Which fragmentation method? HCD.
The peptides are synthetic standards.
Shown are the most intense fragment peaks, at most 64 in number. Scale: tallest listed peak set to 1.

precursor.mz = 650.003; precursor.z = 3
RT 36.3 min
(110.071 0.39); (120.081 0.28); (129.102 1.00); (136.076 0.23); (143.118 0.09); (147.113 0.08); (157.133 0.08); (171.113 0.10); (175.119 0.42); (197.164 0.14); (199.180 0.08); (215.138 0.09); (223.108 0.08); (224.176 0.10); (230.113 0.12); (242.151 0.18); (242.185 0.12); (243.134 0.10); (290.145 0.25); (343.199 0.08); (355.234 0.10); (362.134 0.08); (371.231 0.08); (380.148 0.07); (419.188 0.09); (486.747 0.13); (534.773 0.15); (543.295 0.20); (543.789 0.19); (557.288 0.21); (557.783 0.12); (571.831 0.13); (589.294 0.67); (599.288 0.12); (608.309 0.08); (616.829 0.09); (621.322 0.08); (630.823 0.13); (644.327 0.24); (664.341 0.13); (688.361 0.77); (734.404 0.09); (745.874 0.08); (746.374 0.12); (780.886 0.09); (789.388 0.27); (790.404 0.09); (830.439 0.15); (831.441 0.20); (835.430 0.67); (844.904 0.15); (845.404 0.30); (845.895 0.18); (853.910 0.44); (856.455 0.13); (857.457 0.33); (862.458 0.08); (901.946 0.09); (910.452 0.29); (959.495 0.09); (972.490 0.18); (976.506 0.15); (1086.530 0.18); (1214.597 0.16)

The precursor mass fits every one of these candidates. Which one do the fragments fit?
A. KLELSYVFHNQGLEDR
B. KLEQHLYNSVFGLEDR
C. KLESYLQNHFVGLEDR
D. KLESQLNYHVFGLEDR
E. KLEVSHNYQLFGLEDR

Answer: C
The b and y ions that match come to 11 for A, 11 for B, 23 for C, 15 for D and 9 for E.

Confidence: confident, 99%
Fragment annotation:
110.071 → H immonium
120.081 → F immonium
136.076 → Y immonium
143.118 → int GL-28
171.113 → int GL
175.119 → y1
215.138 → int LE-28
224.176 → b2-18
242.151 → int LQ
242.185 → b2
243.134 → int LE
290.145 → y2
371.231 → b3
419.188 → y3
486.747 → y8^2
557.288 → b9^2
589.294 → y5
599.288 → y10-17^2
621.322 → b5
630.823 → b10^2
644.327 → prec-17^3
664.341 → y11^2
688.361 → y6
734.404 → b6
745.874 → y12^2
746.374 → y12^2 13C
789.388 → y13^2
835.430 → y7
844.904 → y14-18^2
845.404 → y14-17^2
853.910 → y14^2
862.458 → b7
901.946 → y15-17^2
910.452 → y15^2
972.490 → y8
976.506 → b8
1086.530 → y9
1214.597 → y10